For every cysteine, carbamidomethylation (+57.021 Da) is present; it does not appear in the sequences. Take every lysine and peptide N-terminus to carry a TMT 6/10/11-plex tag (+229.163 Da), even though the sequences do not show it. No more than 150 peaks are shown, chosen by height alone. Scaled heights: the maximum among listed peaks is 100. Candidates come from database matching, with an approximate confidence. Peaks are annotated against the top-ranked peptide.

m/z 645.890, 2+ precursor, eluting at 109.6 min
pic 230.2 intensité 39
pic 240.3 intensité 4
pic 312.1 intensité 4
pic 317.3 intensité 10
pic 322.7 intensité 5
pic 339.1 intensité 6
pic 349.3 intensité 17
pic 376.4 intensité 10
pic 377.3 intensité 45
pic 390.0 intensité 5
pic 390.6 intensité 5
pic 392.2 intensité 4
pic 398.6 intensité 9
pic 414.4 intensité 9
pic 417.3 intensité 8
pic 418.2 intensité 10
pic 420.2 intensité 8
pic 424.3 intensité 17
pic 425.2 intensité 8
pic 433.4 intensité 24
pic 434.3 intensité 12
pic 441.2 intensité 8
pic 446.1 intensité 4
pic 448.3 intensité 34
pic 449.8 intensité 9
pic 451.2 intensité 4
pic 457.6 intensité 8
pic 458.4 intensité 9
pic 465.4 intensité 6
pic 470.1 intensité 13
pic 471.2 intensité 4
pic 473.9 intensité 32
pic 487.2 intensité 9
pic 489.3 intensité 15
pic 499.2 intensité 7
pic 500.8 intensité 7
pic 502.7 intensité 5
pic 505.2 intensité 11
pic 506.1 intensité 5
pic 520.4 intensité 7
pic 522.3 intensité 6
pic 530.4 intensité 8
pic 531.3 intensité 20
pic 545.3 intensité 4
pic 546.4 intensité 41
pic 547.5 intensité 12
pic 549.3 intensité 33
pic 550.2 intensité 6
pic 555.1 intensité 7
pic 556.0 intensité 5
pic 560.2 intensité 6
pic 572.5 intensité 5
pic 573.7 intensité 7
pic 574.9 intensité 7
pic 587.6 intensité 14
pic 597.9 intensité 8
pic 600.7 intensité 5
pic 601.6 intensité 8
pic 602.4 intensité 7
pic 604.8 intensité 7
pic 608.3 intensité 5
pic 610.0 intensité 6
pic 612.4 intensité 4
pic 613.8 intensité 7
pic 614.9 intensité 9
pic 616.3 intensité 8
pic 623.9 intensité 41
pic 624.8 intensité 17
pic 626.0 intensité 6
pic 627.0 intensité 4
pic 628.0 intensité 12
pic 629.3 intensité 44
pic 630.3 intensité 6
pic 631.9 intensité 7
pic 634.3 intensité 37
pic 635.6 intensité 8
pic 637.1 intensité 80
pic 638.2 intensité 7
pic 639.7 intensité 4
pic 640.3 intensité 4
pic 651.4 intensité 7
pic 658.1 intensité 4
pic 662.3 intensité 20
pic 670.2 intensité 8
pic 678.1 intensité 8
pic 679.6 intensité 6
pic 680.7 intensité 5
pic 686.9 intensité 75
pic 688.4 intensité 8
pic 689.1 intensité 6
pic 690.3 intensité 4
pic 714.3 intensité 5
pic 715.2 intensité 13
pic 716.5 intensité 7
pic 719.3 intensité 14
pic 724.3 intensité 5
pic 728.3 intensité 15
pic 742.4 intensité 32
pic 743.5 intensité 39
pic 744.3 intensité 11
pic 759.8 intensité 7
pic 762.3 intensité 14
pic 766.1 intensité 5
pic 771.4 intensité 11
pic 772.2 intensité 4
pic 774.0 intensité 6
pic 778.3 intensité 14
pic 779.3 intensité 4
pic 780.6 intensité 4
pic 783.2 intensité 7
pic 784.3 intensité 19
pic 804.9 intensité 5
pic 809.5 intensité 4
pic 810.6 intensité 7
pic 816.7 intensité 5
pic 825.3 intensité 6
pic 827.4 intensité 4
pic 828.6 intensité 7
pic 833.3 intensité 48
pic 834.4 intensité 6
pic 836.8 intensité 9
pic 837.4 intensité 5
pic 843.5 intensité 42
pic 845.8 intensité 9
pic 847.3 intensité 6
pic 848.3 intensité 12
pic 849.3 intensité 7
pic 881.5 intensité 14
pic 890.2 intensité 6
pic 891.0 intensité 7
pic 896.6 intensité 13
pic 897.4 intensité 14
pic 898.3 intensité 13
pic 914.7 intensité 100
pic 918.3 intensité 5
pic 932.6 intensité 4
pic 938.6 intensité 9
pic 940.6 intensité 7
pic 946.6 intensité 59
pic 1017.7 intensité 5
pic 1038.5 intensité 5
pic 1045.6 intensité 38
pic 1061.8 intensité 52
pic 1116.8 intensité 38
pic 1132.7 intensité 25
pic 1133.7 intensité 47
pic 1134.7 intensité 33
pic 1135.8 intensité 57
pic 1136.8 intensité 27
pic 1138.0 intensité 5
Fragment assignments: 458.4 (y4); 629.3 (y6 +GN); 742.4 (y7 +I); 843.5 (y8 +T); 914.7 (y9 +A); 377.3 (b1 +F); 448.3 (b2 +A); 549.3 (b3 +T); 662.3 (b4 +I); 719.3 (b5 +G); 833.3 (b6 +N); 946.6 (b7 +L); 1045.6 (b8 +V); 1116.8 (b9 +A); 612.4 (y6-NH3); 896.6 (y9-H2O); 531.3 (b3-H2O); 349.3 (a1); 420.2 (a2); 637.1 (prec-H2O^2); 550.2 (b3 isotope); 630.3 (y6 isotope); 834.4 (b6 isotope)
Plausible peptides:
#1 FATIGNLVAR 99%
Formula: C56[13C]4H100N15[15N]O15
Calculated mass: 1289.7659 Da
From protein: Uncharacterized protein (PAPYR_10154, A0ABQ8U6N1)
Position in protein: 278-287
Taxon: Paratrimastix pyriformis
Observed mass: 1289.765 Da

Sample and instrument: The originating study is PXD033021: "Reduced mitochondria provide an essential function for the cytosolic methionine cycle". The specimen is from Paratrimastix pyriformis. The sample: material: cells; tmt channels: differential centrifugation subcellular fractions (LOPIT). The peptides result from digestion with trypsin. Spectra were acquired by CID fragmentation; the instrument was Orbitrap Fusion. Expect fragment mass errors of up to 0.5 m/z.